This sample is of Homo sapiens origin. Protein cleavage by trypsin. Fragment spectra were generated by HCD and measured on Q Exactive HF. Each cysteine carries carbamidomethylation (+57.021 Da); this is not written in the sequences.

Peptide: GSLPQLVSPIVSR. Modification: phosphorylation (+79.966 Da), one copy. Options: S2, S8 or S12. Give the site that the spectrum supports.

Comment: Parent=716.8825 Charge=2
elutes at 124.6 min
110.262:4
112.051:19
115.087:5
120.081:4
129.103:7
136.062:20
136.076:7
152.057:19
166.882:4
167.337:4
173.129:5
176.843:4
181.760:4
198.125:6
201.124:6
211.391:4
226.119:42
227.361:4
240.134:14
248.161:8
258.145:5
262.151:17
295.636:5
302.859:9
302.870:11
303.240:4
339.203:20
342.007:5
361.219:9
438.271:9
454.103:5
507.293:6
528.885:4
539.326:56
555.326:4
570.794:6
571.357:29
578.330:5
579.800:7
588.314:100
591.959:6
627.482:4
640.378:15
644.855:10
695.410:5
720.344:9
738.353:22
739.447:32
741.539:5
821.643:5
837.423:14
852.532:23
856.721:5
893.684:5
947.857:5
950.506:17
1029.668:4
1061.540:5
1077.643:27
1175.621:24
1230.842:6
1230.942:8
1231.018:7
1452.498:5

y2 at 262.151, y3 at 361.219 and y5 at 571.357 will fit S8 but will not fit S12. A fit to y10^2+ at 588.314, y6 at 738.353 and y10 at 1175.621 is obtained with S8 and not with S2. The site is S8, and the peptide is written GSLPQLVS[Phospho]PIVSR.

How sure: 0.99
What each peak is: y2 (262.15); y3 (361.22); y5 (571.36); y6 (738.35); y7 (837.42); y8 (950.51); y10 (1175.62); y10^2+ (588.31); y11^2+ (644.86); b3 (258.15); b7 (695.41); y6-98 (640.38); y6-18 (720.34); y7-98 (739.45); y8-98 (852.53); y9-17 (1061.54); y10-98 (1077.64); y10-98^2+ (539.33); y10-17^2+ (579.80); b3-18 (240.13); b6-18 (578.33); SL-28 internal (173.13); PQ-28 internal (198.13); SL internal (201.12); PQ internal (226.12); LPQ internal (339.20); PQLV internal (438.27)